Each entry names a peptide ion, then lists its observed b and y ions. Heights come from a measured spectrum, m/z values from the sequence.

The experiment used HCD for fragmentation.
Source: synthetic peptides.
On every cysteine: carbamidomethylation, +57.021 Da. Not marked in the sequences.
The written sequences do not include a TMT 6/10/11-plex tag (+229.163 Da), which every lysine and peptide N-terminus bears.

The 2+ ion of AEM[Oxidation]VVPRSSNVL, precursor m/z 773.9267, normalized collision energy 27
301.2073	40	b1
430.2499	50	b2
514.7916	20	b7^2+
658.8452	20	b10^2+
708.3793	90	b11^2+
772.4312	60	y7
775.4221	100	b5
871.4996	20	y8
1117.6034	20	y10
1246.6460	10	y11

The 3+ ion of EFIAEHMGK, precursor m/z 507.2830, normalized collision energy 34
351.2019	39	y4^2+
359.2128	6	b1
376.2757	10	y1
415.7232	3	y5^2+
433.2972	100	y2
451.2418	3	y6^2+
478.7556	64	b6^2+
506.2812	16	b2
544.2758	6	b7^2+
564.3377	86	y3
572.7866	2	b8^2+
581.3181	1	y8^2+
619.3653	23	b3
690.4024	30	b4
701.3966	8	y4
819.4450	73	b5
830.4392	2	y5
901.4763	2	y6
956.5039	2	b6

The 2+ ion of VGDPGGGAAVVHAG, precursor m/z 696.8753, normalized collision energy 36
284.1353	66	y3
329.2386	9	b1
383.2037	13	y4
386.2601	3	b2
482.2722	5	y5
501.2870	100	b3
623.8407	16	b12^2+
624.3464	20	y7
659.3593	8	b13^2+
712.3827	4	b6
769.4042	20	b7
840.4413	19	b8
892.4636	13	y11
911.4784	52	b9
1010.5468	51	b10
1064.5120	3	y13
1109.6152	40	b11

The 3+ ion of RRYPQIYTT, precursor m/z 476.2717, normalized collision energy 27
120.0655	62	y1
221.1132	17	y2
465.7772	23	b5^2+
522.3192	50	b6^2+
603.8509	100	b7^2+
654.3747	70	b8^2+

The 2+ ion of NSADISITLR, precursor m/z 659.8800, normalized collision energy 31
175.1190	45	y1
288.2030	5	y2
344.2131	16	b1
389.2507	5	y3
431.2452	9	b2
502.2823	6	b3
589.3668	7	y5
617.3092	97	b4
702.4509	100	y6
730.3933	25	b5
817.4253	44	b6
888.5149	14	y8
930.5094	22	b7
975.5469	33	y9
1031.5570	27	b8
1144.6411	25	b9

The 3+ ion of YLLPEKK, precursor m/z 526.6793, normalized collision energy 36
367.2704	30	y2^2+
376.2757	17	y1
393.2336	42	b1
431.7917	1	y3^2+
480.3181	100	y4^2+
506.3176	46	b2
536.8602	35	y5^2+
593.4022	37	y6^2+
601.8811	6	b6^2+
619.4017	41	b3
733.5336	3	y2
845.4970	6	b5
862.5762	2	y3
959.6290	30	y4
1072.7130	3	y5
1185.7971	1	y6

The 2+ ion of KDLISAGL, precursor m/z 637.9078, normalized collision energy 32
132.1019	4	y1
189.1234	14	y2
260.1605	4	y3
347.1925	5	y4
464.8152	80	b4^2+
508.3312	100	b5^2+
543.8498	80	b6^2+
572.3605	75	b7^2+
573.3607	1	y6
587.4281	4	b1
702.4550	10	b2
815.5391	9	b3
928.6232	11	b4
1015.6552	4	b5
1143.7137	1	b7

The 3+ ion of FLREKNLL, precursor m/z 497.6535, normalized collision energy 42
132.1019	19	y1
245.1860	13	y2
323.7155	22	b3^2+
377.2386	100	b1
388.2368	8	b4^2+
490.3227	61	b2
501.3189	13	y6^2+
557.8609	23	y7^2+
566.8658	10	b5^2+
623.8873	5	b6^2+
646.4238	4	b3
716.4868	10	y4
775.4664	22	b4
845.5294	11	y5

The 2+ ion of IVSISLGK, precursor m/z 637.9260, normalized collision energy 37
343.2543	100	b1
376.2757	24	y1
433.2972	53	y2
442.3227	54	b2
529.3547	56	b3
546.3813	26	y3
633.4133	72	y4
642.4388	28	b4
729.4708	32	b5
746.4974	22	y5
833.5294	66	y6
842.5549	12	b6
899.5764	9	b7
932.5978	78	y7